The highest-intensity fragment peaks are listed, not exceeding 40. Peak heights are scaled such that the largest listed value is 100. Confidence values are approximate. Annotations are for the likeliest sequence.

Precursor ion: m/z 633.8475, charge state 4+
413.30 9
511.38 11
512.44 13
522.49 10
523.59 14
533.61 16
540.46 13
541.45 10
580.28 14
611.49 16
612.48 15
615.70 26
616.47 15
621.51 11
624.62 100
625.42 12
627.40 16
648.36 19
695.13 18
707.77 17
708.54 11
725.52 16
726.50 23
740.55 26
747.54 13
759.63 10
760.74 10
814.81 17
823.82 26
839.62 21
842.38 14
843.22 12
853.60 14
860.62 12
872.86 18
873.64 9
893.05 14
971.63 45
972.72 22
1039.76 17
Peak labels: nothing assigned
Candidates: unidentified
Measured neutral mass: 2531.361 Da

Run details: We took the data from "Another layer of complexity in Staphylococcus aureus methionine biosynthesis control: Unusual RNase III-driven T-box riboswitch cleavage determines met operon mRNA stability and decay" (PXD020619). Source organism: Staphylococcus aureus subsp. aureus str. Newman. Enzymatic digestion was performed using trypsin. The technique used to fragment the peptides was CID. Fragments were measured at unit resolution, so match them within 0.5 m/z.